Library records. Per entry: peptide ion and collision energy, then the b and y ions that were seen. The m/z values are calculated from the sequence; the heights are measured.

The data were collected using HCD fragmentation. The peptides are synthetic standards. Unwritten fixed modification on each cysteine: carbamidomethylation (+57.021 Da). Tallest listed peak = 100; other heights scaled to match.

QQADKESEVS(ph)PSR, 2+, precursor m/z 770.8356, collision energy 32
(175.119,22%) (y1)
(257.124,29%) (b2)
(359.204,100%) (y3)
(526.202,26%) (y4)
(625.271,16%) (y5)
(754.313,11%) (y6)
(841.345,31%) (y7)
(916.401,11%) (b8)
(970.388,17%) (y8)
(1098.483,20%) (y9)
(1213.510,10%) (y10)
(1284.547,24%) (y11)

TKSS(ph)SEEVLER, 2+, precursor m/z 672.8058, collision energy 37
(175.119,100%) (y1)
(230.150,82%) (b2)
(304.162,18%) (y2)
(317.182,24%) (b3)
(417.246,41%) (y3)
(484.180,16%) (b4)
(516.314,56%) (y4)
(622.282,7%) (y10^2)
(645.357,51%) (y5)
(774.399,29%) (y6)
(861.431,73%) (y7)
(1028.430,10%) (y8)
(1115.462,10%) (y9)

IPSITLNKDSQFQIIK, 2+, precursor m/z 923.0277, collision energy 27
(147.113,22%) (y1)
(260.197,33%) (y2)
(298.176,11%) (b3)
(373.281,22%) (y3)
(512.308,11%) (b5)
(717.901,11%) (y12^2)
(736.891,44%) (b13^2)
(739.435,11%) (b7)
(774.443,11%) (y13^2)
(793.433,44%) (b14^2)
(817.959,22%) (y14^2)
(849.975,22%) (b15^2)
(863.499,22%) (y7)
(866.486,100%) (y15^2)
(978.525,11%) (y8)
(982.557,22%) (b9)
(1106.620,22%) (y9)
(1220.663,33%) (y10)
(1333.747,22%) (y11)
(1434.795,22%) (y12)
(1585.858,11%) (b14)
(1634.911,22%) (y14)

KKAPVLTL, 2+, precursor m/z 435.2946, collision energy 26
(132.102,26%) (y1)
(233.150,100%) (y2)
(257.197,6%) (b2)
(262.681,1%) (b5^2)
(319.223,8%) (b6^2)
(328.234,10%) (b3)
(346.234,5%) (y3)
(369.747,32%) (b7^2)
(524.355,22%) (b5)
(542.355,8%) (y5)
(613.392,3%) (y6)
(637.440,82%) (b6)
(738.487,31%) (b7)
(741.487,7%) (y7)

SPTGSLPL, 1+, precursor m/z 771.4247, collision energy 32
(185.092,9%) (b2)
(229.155,100%) (y2)
(286.140,15%) (b3)
(342.239,16%) (y3)
(343.161,23%) (b4)
(430.193,62%) (b5)
(543.277,65%) (b6)

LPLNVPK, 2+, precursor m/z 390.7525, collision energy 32
(147.113,7%) (y1)
(211.144,15%) (b2)
(244.166,60%) (y2)
(334.211,100%) (y6^2)
(343.234,6%) (y3)
(438.271,2%) (b4)
(457.277,15%) (y4)
(570.361,22%) (y5)
(667.414,18%) (y6)

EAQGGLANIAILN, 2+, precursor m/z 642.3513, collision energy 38
(133.061,27%) (y1)
(201.087,11%) (b2)
(246.145,37%) (y2)
(329.146,8%) (b3)
(359.229,5%) (y3)
(386.167,6%) (b4)
(443.188,10%) (b5)
(556.273,33%) (b6)
(627.310,35%) (b7)
(741.353,100%) (b8)
(854.437,43%) (b9)
(925.474,34%) (b10)

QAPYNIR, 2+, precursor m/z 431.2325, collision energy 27
(175.119,5%) (y1)
(200.103,9%) (b2)
(288.203,4%) (y2)
(331.685,75%) (y5^2)
(402.246,15%) (y3)
(565.309,19%) (y4)
(662.362,100%) (y5)
(733.399,4%) (y6)

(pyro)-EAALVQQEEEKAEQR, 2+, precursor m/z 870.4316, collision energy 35
(175.119,15%) (y1)
(254.114,6%) (b3)
(303.178,43%) (y2)
(367.198,100%) (b4)
(432.220,16%) (y3)
(466.266,31%) (b5)
(503.257,31%) (y4)
(509.744,1%) (y8^2)
(573.773,4%) (y9^2)
(594.325,2%) (b6)
(631.352,28%) (y5)
(637.802,9%) (y10^2)
(687.336,11%) (y11^2)
(722.383,2%) (b7)
(743.878,4%) (y12^2)
(760.395,21%) (y6)
(779.397,2%) (y13^2)
(851.426,2%) (b8)
(889.437,29%) (y7)
(1018.480,37%) (y8)
(1146.539,42%) (y9)
(1274.597,53%) (y10)
(1308.643,1%) (b12)
(1373.666,22%) (y11)
(1437.686,1%) (b13)

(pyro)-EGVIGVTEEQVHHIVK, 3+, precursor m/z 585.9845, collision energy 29
(147.113,5%) (y1)
(246.181,6%) (y2)
(268.129,3%) (b3)
(359.265,3%) (y3)
(381.213,9%) (b4)
(438.235,15%) (b5)
(495.280,3%) (y8^2)
(496.324,5%) (y4)
(559.801,5%) (y9^2)
(610.325,45%) (y10^2)
(633.383,6%) (y5)
(659.859,16%) (y11^2)
(688.370,100%) (y12^2)
(732.452,3%) (y6)
(744.912,10%) (y13^2)
(860.510,3%) (y7)
(989.553,4%) (y8)
(1118.595,2%) (y9)
(1219.643,1%) (y10)

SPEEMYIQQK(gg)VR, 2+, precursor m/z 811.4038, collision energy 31
(175.119,18%) (y1)
(185.092,24%) (b2)
(274.187,15%) (y2)
(314.135,26%) (b3)
(443.177,55%) (b4)
(516.325,17%) (y3)
(574.218,33%) (b5)
(644.384,33%) (y4)
(737.281,32%) (b6)
(767.888,25%) (y11^2)
(772.442,89%) (y5)
(850.365,17%) (b7)
(885.526,83%) (y6)
(1048.590,100%) (y7)
(1179.630,66%) (y8)
(1308.673,38%) (y9)
(1437.715,23%) (y10)